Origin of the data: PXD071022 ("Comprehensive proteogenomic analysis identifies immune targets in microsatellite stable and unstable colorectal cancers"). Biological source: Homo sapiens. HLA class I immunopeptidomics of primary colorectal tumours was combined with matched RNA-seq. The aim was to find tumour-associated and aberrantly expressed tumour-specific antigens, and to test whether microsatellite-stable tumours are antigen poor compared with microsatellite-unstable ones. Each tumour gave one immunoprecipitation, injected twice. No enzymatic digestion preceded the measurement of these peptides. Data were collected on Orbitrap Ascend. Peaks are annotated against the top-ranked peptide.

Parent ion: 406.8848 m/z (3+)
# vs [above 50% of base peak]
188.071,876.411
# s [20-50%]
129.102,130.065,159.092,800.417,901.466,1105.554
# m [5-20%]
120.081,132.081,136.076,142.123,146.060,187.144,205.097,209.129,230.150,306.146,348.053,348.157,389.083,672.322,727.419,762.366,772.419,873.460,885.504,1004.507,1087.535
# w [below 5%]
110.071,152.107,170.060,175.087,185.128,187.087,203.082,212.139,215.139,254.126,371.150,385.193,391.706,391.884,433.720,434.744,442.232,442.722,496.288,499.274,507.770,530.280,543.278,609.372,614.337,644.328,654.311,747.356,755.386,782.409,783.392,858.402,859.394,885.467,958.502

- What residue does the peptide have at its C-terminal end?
  W, tryptophan.

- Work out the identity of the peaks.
  159.09 [Imm-W]; 187.09 [y1-H2O]; 187.14 [a2]; 205.10 [y1]; 215.14 [b2]; 306.15 [y2]; 385.19 [internal NNR]; 727.42 [b6]; 762.37 [y5]; 858.40 [y6-H2O]; 876.41 [y6]; 1004.51 [y7]; 1087.54 [y8-H2O]; 1105.55 [y8]

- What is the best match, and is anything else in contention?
  LTKNNRWTW, secure